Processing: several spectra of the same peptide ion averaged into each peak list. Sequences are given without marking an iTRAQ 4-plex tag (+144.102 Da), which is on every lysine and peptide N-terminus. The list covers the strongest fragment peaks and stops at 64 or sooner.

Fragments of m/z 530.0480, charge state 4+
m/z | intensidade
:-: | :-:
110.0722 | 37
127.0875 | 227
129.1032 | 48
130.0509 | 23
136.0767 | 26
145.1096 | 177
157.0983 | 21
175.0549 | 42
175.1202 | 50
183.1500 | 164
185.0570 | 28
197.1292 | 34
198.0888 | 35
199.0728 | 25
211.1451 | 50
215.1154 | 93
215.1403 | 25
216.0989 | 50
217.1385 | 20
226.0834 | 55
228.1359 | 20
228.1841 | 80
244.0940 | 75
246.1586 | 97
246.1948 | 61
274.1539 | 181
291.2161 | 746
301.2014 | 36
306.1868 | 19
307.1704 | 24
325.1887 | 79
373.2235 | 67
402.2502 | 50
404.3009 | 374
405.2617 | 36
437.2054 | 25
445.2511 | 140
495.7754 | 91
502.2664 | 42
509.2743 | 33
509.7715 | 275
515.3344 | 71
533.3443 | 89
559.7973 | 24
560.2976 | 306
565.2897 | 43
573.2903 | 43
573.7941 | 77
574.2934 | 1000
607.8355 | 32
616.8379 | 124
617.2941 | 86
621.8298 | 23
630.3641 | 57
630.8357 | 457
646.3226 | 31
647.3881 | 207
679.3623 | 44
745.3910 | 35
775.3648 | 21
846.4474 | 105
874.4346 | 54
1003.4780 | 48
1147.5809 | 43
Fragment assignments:
| m/z | ion |
|---|---|
| 574.2934 | b7 2+ |
| 291.2161 | y1 |
| 630.8357 | b8 2+ |
| 404.3009 | y2 |
| 509.7715 | b6 2+ |
| 647.3881 | y4 |
| 274.1539 | b1 |
| 145.1096 | cleaved tag |
| 183.1500 | int(IP-CO) |
| 445.2511 | b5 2+ |
| 246.1586 | a1 |
| 533.3443 | y3 |
| 617.2941 | b4 |
| 325.1887 | int(PIN) |
| 244.0940 | int(NE) |
| 515.3344 | y3-H2O |
| 373.2235 | b2 |
| 630.3641 | y4-NH3 |
| 226.0834 | int(NE-H2O) |
| 211.1451 | int(IP) |
| 402.2502 | int(KE) |
| 216.0989 | int(NE-CO) |
| 679.3623 | b9 2+ |
| 565.2897 | b7-H2O 2+ |
| 1147.5809 | b7 |
| 502.2664 | b3 |
| 646.3226 | int(EDKE) |
| 621.8298 | b8-H2O 2+ |
| 228.1359 | int(IN) |
Rank 1: EVEDKEEIPINELK, confident
Molecular formula: C85[13C]9H157N20[15N]3O31; Calculated monoisotopic mass: 2116.1629 Da; Matched intensity: 70%; Cleavages seen: 13 of 13; Residues whose order the peaks leave open: none

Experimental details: The sample was taken from Plasmodium falciparum. The method of fragmentation was HCD.